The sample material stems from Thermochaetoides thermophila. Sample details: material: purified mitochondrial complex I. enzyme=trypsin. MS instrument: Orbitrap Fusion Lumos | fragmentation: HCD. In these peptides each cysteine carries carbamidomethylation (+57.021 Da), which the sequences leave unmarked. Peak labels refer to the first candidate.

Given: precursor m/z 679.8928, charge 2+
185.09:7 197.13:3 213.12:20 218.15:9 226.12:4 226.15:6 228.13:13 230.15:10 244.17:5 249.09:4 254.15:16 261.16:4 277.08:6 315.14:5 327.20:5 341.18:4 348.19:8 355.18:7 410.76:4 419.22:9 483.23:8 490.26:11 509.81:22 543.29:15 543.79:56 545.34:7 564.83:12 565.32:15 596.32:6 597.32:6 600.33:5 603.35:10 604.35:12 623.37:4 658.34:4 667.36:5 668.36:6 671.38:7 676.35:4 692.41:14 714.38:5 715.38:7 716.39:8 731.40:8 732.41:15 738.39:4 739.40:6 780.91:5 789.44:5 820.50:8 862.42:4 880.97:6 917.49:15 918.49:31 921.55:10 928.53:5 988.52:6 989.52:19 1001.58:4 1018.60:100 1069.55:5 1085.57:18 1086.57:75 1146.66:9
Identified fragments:
1018.60  y(9)
509.81  y(9)++
213.12  b(2)
565.32  y(10)-NH3++
692.41  y(6)
564.83  y(10)-H2O++
921.55  y(8)
1146.66  y(10)
820.50  y(7)
545.34  y(5)
671.38  prec-NH3++
327.20  internal-PTK
623.37  y(11)++
1001.58  y(9)-NH3
410.76  y(7)++
341.18  b(3)
Putative peptide: [Acetyl]-AVQPTKFAVTVR
Confidence in the match: confident
Other possibilities: -
Mass error: -0.5 ppm; Share of listed intensity explained: 33%; Protein match: NADH-ubiquinone oxidoreductase B14 subunit-like protein (CTHT_0023140, G0S4Q3); Location: 2-13; Organism: Chaetomium thermophilum; Order taken from the database: A8-R12
Likely co-fragmented peptide: ASIPAWQLAASNK (2+, m/z 678.87): y(2) 261.16, y(3) 348.19, y(4) 419.22, y(5) 490.26, y(6) 603.35, y(7) 731.40, y(8) 917.49, y(9) 988.52, y(10) 1085.57